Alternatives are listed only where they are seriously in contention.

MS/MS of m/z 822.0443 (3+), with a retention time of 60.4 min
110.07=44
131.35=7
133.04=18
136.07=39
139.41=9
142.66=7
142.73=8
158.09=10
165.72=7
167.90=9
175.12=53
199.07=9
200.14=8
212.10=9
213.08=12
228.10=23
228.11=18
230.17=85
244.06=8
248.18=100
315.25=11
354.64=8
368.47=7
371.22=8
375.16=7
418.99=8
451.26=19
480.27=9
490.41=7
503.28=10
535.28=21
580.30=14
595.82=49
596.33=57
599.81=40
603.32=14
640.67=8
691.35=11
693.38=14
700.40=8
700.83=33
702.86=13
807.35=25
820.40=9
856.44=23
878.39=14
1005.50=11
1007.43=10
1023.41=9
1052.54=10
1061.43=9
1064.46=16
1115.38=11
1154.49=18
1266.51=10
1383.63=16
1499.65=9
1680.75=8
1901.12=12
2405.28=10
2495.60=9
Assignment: (tmt)-LC(cam)SC(cam)GAADSDEGRYIEYIR, probability 0.99
Modifications: a TMT 6/10/11-plex tag on the N-terminus, carbamidomethylation on C2 and carbamidomethylation on C4
Calculated monoisotopic mass: 2463.1361 Da
Intensity explained: 46%
Bonds covered: 12 of 18
From protein: Proton myo-inositol cotransporter (Slc2a13, Q3UHK1)
Position in protein: 602-620
Order not shown by the fragments: S3-G5, A7-D8, S9-D10, G12-R13, Y17-I18
Fragment annotation:
- 175.12: y1
- 451.26: y3
- 580.30: y4
- 693.38: y5
- 856.44: y6
- 535.28: y8^2
- 599.81: y9^2
- 700.83: y11^2
- 1061.43: y18^2
- 503.28: b2
- 807.35: b5
- 878.39: b6
- 1064.46: b8
- 1266.51: b10
- 1007.43: b16^2
- 158.09: y1-17
- 1052.54: y8-17
- 1383.63: y11-17
- 315.25: a1
- 133.04: Imm-C(cam)
- 136.07: Imm-Y
- 230.17: whole tag

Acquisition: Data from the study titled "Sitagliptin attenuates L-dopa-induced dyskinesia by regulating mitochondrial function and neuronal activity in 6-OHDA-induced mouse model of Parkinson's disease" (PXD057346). Sample source (organism): Mus musculus. Digestion: trypsin. Acquisition details: instrument Orbitrap Exploris 240, fragmentation HCD.